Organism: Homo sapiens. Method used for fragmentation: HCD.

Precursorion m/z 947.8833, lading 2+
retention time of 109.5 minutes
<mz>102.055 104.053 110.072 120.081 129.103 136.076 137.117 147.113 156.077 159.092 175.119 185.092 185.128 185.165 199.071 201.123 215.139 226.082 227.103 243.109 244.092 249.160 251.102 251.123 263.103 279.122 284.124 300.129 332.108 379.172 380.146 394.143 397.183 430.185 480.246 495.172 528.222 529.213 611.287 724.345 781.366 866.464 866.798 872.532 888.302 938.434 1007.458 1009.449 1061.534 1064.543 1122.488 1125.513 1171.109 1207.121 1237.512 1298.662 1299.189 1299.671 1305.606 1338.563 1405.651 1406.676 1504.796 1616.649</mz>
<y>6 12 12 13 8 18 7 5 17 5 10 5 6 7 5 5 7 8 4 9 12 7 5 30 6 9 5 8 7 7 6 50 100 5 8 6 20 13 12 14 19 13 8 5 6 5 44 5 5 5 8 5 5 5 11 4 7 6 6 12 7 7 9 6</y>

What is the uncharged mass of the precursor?
First m/z − 1.00728, then × 2: 1893.752 Da.

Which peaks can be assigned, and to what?
102.055 → imm. E
104.053 → imm. M
110.072 → imm. H
120.081 → imm. F
136.076 → imm. Y
156.077 → y1
227.103 → PE internal
243.109 → y2
251.123 → a2
263.103 → FD internal
284.124 → PEG internal
300.129 → y3
332.108 → TDD internal
379.172 → y4-H2O
380.146 → DYT internal
394.143 → b3
397.183 → y4
480.246 → PEGPV internal
495.172 → DYTD internal
528.222 → y5
611.287 → PEGPVM internal
724.345 → y7
781.366 → y8
888.302 → b7
1007.458 → y10
1122.488 → y11
1237.512 → y12
1338.563 → y13
1616.649 → y15

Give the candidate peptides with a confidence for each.
MFDYTDDPEGPVMPGSH (prob. 0.99)